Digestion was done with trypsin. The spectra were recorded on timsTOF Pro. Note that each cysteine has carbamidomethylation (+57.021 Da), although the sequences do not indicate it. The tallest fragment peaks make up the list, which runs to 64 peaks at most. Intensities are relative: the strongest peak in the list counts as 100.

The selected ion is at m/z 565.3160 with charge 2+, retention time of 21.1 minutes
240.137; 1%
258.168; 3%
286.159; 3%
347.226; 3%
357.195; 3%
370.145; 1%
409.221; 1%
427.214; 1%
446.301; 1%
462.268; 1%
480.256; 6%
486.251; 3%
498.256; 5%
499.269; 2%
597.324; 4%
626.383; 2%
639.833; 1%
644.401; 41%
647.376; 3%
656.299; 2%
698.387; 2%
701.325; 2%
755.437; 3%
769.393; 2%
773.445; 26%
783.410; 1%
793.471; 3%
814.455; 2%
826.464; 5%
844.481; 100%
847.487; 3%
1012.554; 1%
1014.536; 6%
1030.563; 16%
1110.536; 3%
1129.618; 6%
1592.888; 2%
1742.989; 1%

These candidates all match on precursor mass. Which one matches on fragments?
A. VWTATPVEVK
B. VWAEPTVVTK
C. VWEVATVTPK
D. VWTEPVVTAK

The answer is VWAEPTVVTK, option B. b and y ions with a match: 3 for A, 9 for B, 3 for C and 3 for D.

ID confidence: near certain
Ions assigned:
347.23	y3
446.30	y4
644.40	y6
773.45	y7
844.48	y8
1030.56	y9
286.16	b2
357.20	b3
783.41	b7
626.38	y6-H2O
755.44	y7-H2O
826.46	y8-H2O
1012.55	y9-H2O